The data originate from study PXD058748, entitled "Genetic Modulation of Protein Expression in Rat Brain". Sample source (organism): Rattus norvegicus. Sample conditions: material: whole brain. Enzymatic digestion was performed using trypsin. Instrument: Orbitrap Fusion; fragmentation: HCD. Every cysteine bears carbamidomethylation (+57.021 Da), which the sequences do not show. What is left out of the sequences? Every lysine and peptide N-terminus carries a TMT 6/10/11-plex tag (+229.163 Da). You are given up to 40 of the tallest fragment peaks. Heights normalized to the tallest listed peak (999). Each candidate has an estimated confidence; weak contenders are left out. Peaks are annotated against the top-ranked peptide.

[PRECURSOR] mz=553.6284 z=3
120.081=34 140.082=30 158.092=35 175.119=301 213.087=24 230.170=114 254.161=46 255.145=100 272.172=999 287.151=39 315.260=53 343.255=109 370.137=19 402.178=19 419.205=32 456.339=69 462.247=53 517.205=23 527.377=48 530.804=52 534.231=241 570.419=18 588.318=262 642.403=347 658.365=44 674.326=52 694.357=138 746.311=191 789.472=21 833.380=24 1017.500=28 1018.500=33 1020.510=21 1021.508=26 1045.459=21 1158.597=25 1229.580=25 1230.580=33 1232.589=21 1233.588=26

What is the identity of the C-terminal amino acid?
Arginine (R)

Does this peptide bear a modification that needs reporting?
Negative.

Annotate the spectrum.
Imm-F (120.08), y1-NH3 (158.09), y1 (175.12), int. DP (213.09), whole tag (230.17), y2-H2O (254.16), y2-NH3 (255.15), y2 (272.17), a1 (315.26), b1 (343.26), int. DFR (419.21), b2 (456.34), b3 (527.38), b7++ (530.80), int. DFRD (534.23), b8++ (588.32), b4 (642.40), b10++ (694.36), b5 (789.47), b8-NH3 (1158.60)

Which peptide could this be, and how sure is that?
LIADFRDDPDPR
Match probability: 99%

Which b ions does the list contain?
b1, b2, b3, b4, b5, b7, b8 and b10.

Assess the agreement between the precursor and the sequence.
The calculated m/z comes out at 553.6282, for an error of +0.4 ppm.